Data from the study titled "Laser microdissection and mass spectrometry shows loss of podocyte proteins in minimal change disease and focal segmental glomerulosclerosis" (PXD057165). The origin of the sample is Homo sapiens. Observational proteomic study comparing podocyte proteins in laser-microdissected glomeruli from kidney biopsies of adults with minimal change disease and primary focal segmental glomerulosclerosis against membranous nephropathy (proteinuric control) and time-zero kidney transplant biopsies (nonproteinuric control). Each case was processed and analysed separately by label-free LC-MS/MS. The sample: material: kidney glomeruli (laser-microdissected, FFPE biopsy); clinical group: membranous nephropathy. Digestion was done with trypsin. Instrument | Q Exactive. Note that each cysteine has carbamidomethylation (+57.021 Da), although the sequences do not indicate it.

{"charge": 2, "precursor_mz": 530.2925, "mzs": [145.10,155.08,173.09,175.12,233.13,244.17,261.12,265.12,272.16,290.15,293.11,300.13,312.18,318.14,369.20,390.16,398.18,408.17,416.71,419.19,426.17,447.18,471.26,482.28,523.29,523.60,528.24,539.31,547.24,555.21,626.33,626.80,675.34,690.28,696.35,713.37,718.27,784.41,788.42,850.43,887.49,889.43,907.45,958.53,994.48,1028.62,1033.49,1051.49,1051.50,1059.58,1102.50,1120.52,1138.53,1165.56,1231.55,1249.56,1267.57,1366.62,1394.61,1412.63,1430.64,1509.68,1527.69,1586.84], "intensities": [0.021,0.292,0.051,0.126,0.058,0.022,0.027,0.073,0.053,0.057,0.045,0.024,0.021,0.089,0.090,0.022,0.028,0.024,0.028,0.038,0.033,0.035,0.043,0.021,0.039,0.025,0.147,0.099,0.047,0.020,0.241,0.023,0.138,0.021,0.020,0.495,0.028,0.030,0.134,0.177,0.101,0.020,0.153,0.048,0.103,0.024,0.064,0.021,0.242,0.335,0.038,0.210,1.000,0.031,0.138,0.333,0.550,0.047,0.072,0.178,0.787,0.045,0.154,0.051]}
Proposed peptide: TAVIKENER
Conf.: 90%
Formula: C44H78N14O16; Explained intensity: 18%; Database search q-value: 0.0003; Protein match: STE20-like serine/threonine-protein kinase (SLK, Q9H2G2); Position in protein: 416-424; Residues whose order the peaks leave open: E6-E8
Explained peaks:
175.12  y1
547.24  y4
675.34  y5
788.42  y6
887.49  y7
958.53  y8
173.09  b2
272.16  b3
155.08  b2-H2O
145.10  a2
244.17  a3
1059.58  prec